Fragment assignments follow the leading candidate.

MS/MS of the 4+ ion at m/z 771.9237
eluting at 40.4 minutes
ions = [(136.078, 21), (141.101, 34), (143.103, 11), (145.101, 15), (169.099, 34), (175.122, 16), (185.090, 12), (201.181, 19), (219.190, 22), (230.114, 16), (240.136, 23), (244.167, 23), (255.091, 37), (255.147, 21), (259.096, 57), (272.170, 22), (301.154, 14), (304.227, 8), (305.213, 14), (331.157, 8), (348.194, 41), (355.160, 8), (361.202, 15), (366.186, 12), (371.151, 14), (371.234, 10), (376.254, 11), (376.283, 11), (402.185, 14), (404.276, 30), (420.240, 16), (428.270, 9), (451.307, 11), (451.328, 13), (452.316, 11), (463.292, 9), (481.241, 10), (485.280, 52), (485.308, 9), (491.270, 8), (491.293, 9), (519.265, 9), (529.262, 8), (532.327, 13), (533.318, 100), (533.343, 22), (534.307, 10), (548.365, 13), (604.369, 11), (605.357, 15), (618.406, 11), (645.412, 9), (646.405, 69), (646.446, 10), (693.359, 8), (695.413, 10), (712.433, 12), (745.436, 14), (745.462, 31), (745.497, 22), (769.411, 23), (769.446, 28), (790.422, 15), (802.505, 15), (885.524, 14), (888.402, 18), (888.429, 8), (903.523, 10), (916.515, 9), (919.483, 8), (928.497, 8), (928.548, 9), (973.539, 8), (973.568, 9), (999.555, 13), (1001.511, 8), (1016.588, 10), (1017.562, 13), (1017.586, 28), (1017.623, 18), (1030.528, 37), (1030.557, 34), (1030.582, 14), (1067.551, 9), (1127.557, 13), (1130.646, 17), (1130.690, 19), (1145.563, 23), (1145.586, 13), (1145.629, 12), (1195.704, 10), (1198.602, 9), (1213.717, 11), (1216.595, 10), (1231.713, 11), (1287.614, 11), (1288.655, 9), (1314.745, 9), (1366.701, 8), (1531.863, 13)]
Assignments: y1 at 175.12, y2 at 272.17, y3 at 371.23, y4 at 428.27, y5 at 485.28, y8 at 769.45, y9 at 916.52, y10 at 973.54, y11 at 1030.56, b1 at 404.28, b2 at 533.32, b3 at 646.41, b4 at 745.46, b5 at 802.51, b7 at 1017.59, b8 at 1130.69, b9 at 1231.71, b12 at 1531.86, y2-NH3 at 255.15, y7-NH3^2+ at 348.19, y12-NH3 at 1127.56, y13-NH3 at 1198.60, y15-NH3 at 1366.70, b6-H2O at 885.52, b9-H2O at 1213.72, b10-H2O at 1314.75, a1 at 376.28, a3 at 618.41, int. APA at 240.14, whole tag at 305.21
Assignment: [iTRAQ8plex]-VEIVGTNITTQAVAPAANGGFGNLGGVPR
ID confidence: very strong, 99%
PTMs: an iTRAQ 8-plex tag on the N-terminus
Chemical formula: C128[13C]7H222N39[15N]O42
Mass error: -0.4 ppm
Intensity explained: 40%
Bonds covered: 18 of 28
Source protein: RRM domain-containing protein (Ahy_A08g039194, A0A445BVK4)
Residues: 161-189
Organism: Arachis hypogaea
Order taken from the database: T6-N7, T10-A12, V13-N18, G22-L24

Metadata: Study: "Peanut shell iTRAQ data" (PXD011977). The sample originates from Arachis hypogaea. Experimental condition: run type: fraction series; material: shell; extract: high-pH reversed-phase peptide fraction; itraq channels: mixed treatment conditions. The proteins were cleaved with trypsin. The experiment used TripleTOF 5600 as its mass spectrometer.